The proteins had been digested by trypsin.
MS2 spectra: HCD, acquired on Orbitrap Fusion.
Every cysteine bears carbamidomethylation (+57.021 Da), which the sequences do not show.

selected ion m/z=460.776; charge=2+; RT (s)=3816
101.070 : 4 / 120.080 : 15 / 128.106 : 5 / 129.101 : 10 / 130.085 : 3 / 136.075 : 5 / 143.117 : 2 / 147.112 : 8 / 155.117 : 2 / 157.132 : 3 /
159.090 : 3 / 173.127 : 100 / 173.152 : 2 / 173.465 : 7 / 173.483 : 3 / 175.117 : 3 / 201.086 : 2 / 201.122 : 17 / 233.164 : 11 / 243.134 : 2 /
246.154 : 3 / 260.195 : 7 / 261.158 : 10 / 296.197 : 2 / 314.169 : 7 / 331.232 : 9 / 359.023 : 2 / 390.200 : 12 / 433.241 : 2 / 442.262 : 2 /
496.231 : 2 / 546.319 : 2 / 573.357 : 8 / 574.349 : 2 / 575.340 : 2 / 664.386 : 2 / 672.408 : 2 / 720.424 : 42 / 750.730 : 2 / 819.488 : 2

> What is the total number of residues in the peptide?
Residue count: 8.

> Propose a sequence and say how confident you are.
{"TVFLEALK": "confident"}

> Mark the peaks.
[(173.127, "a2"), (720.424, "y6"), (201.122, "b2"), (120.080, "F immonium"), (390.200, "int. FLE"), (233.164, "int. FL-28"), (129.101, "y1-18"), (261.158, "int. FL"), (331.232, "y3"), (573.357, "y5"), (147.112, "y1"), (260.195, "y2"), (314.169, "int. LEA"), (130.085, "y1-17"), (243.134, "int. LE"), (442.262, "y4-18"), (201.086, "int. EA"), (819.488, "y7")]

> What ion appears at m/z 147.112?
The m/z 147.112 peak is y1, meaning the last residue (K), charge 1+.

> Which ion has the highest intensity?
The ion observed at m/z 173.127 is a2. It represents the first 2 residues (TV), charge 1+, minus CO.

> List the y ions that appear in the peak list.
y1, y2, y3, y5, y6 and y7.

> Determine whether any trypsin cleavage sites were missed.
No missed sites.